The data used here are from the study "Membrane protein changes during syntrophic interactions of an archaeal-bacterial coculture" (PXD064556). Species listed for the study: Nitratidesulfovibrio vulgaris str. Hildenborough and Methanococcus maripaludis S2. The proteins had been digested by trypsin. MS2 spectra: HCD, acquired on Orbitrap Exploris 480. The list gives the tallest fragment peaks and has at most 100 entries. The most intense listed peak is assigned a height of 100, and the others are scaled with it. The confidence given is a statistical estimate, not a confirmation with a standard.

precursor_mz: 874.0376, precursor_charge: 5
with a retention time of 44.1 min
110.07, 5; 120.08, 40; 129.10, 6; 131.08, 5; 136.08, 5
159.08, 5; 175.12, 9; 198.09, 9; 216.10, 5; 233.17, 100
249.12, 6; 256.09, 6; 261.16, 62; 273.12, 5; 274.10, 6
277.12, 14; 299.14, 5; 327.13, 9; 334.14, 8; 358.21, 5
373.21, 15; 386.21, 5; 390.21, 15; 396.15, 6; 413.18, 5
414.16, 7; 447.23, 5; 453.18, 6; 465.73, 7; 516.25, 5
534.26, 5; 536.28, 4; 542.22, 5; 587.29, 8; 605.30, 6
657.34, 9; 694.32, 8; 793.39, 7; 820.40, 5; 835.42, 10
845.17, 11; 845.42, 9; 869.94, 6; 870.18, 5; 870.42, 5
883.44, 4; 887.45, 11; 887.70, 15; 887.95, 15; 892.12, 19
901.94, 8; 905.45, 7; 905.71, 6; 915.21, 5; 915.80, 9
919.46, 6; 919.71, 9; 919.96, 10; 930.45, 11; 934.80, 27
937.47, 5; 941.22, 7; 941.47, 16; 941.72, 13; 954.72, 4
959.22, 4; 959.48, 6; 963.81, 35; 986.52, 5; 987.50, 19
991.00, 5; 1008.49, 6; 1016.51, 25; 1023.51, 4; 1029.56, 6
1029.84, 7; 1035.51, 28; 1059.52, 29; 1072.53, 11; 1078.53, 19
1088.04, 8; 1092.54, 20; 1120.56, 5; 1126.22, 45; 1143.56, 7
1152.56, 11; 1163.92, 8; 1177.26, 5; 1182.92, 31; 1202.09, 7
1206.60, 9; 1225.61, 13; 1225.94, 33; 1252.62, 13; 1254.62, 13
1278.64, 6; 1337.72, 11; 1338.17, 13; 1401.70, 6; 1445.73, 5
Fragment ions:
373.21  y3
536.28  y4
901.94  y14^2+
1008.49  y16^2+
1016.51  y26^3+
1059.52  y27^3+
1092.54  y28^3+
1126.22  y29^3+
1163.92  y30^3+
1206.60  y32^3+
1225.61  y33^3+
1254.62  y34^3+
261.16  b2
390.21  b3
447.23  b4
534.26  b5
605.30  b6
820.40  b9
1182.92  b34^3+
129.10  y1-18
516.25  b5-18
587.29  b6-18
233.17  a2
131.08  internal SA-28
159.08  internal SA
198.09  internal GSA-18
216.10  internal GSA
249.12  internal FE-28
256.09  internal EGS-18
273.12  internal SGAG
274.10  internal EGS
277.12  internal FE
334.14  internal FEG
110.07  imm. H
120.08  imm. F
136.08  imm. Y
1225.94  y33^3+ iso1
Candidate sequences: {"LFEGSASGAGLTVEGALREGYDAVNVHVEQFDRAHFYPEK": "fairly confident, 90%"}
Chemical formula: C195H289N53O62
Mass error: +9.7 ppm
Matched intensity: 50%
Protein: Pyridine nucleotide-disulfide oxidoreductase (DVU_3212, Q726E1)
Residues: 343-382
Observed mass: 4365.152 Da